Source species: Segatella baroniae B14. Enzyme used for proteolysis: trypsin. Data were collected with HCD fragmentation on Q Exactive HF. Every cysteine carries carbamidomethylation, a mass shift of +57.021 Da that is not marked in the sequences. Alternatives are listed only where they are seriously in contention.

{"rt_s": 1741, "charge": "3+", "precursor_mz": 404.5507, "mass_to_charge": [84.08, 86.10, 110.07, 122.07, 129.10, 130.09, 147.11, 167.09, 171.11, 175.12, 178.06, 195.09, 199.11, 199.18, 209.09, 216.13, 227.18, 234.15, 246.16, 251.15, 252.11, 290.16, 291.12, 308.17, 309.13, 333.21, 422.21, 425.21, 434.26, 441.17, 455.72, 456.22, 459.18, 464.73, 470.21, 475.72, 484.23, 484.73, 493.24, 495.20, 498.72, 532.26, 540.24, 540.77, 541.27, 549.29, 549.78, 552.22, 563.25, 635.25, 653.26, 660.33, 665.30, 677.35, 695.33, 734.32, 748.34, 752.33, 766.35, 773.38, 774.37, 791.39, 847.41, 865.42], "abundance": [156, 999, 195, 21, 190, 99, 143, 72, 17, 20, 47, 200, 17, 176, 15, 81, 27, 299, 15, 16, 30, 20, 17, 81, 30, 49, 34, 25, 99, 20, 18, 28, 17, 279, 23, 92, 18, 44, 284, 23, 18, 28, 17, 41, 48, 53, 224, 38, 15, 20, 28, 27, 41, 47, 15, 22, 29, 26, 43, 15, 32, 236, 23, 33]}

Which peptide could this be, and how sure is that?
- ILGHNQDTVSK (0.99)

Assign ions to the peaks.
84.08 is immonium K-NH3, 86.10 is immonium L/I, 110.07 is immonium H, 129.10 is y1-H2O, 130.09 is y1-NH3, 147.11 is y1, 167.09 is int(GH-CO), 171.11 is int(LG), 195.09 is int(GH), 199.18 is a2, 216.13 is y2-H2O, 227.18 is b2, 234.15 is y2, 252.11 is int(HN), 308.17 is int(LGH), 309.13 is int(GHN), 333.21 is y3, 422.21 is int(LGHN), 434.26 is y4, 455.72 is y8-H2O++, 456.22 is y8-NH3++, 459.18 is int(NQDT), 464.73 is y8++, 484.23 is y9-H2O++, 484.73 is y9-NH3++, 493.24 is y9++, 495.20 is int(HNQD), 532.26 is y5-NH3, 540.77 is y10-H2O++, 541.27 is y10-NH3++, 549.29 is y5, 549.78 is y10++, 660.33 is y6-NH3, 677.35 is y6, 773.38 is y7-H2O, 774.37 is y7-NH3, 791.39 is y7

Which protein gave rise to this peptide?
Glutamate-1-semialdehyde 2,1-aminomutase (hemL, D8DTV2), residues 66 to 76.

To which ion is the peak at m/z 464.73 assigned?
The identity of the m/z 464.73 peak is y8++: the last 8 residues (HNQDTVSK), charge 2+.

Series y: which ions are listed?
y1, y2, y3, y4, y5, y6, y7, y8, y9 and y10.